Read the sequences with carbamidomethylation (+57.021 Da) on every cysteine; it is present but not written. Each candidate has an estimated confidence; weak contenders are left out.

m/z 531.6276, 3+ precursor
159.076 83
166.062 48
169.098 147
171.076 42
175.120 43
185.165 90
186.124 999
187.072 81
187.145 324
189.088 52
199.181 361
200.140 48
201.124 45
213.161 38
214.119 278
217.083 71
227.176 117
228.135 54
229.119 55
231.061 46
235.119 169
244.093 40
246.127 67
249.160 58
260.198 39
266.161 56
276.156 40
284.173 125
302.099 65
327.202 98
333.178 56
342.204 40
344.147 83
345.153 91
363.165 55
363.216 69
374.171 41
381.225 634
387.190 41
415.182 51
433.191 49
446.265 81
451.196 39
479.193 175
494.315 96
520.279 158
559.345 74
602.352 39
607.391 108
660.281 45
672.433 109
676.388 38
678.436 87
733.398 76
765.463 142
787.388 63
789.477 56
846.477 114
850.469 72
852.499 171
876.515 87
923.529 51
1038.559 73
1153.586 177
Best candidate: NVLLDDASSALLPHK (0.99)
Chemical formula: C70H117N19O23
Theoretical neutral mass: 1591.8570 Da
Precursor error: +2.5 ppm
Bond coverage: 12 of 14
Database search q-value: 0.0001
Precursor neutral mass: 1591.861 Da
Interpreted peaks: [(186.124, "a2+"), (381.225, "y3+"), (199.181, "LL-CO internal"), (214.119, "b2+"), (1153.586, "y11+"), (852.499, "y8+"), (235.119, "PH internal"), (765.463, "y7+"), (284.173, "y2+"), (227.176, "LL internal"), (607.391, "y5+"), (327.202, "b3+"), (494.315, "y4+"), (185.165, "VL-CO internal"), (678.436, "y6+"), (344.147, "LDD internal"), (159.076, "AS internal"), (187.072, "DA internal"), (1038.559, "y10+"), (363.216, "y3-H2O+"), (302.099, "DDA internal"), (266.161, "y2-H2O+"), (229.119, "LD internal"), (923.529, "y9+"), (415.182, "LDDA internal"), (231.061, "DD internal"), (201.124, "LD-CO internal"), (342.204, "LLD internal"), (213.161, "VL internal")]

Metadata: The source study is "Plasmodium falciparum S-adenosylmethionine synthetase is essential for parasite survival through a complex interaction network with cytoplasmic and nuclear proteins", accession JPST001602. Recorded for this sample: organism: Plasmodium falciparum; strain: NF54; extract: streptavidin pull-down of biotinylated proteins; method: nanoLC-MS/MS Orbitrap Exploris 480 DDA positive mode. The enzyme used for digestion was trypsin. Peptides were fragmented with HCD.